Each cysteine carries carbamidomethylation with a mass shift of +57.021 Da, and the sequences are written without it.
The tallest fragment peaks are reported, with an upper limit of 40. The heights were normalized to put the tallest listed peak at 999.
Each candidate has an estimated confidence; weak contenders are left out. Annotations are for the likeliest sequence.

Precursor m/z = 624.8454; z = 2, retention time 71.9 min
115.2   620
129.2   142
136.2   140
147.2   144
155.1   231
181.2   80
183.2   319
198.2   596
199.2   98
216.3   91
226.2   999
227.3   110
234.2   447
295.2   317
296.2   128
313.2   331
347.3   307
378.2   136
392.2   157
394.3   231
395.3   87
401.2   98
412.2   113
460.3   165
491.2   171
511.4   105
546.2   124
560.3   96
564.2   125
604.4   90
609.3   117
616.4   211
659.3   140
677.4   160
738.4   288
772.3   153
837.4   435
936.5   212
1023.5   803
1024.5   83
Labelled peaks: y1 +K 147.2 | y2 +S 234.2 | y3 +I 347.3 | y4 +L 460.3 | y6 +DY 738.4 | y7 +V 837.4 | y8 +V 936.5 | y9 +S 1023.5 | b2 +(+26)-AQ 226.2 | b3 +S 313.2 | b4 +V 412.2 | b5 +V 511.4 | y1-H2O 129.2 | y2-H2O 216.3 | b3-H2O 295.2 | b4-H2O 394.3 | b6-NH3 609.3 | b7-NH3 772.3 | a2 198.2 | Y immonium 136.2 | y9 isotope 1024.5
Assignment: (+26)-AQSVVDYLISK, 75%
Observed mass: 1247.676 Da

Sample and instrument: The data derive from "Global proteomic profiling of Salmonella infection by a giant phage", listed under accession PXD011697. The sample was obtained from Salmonella phage SPN3US. The protease used was trypsin. These spectra were measured on Orbitrap Fusion Lumos. Fragment tolerance: 0.5 m/z.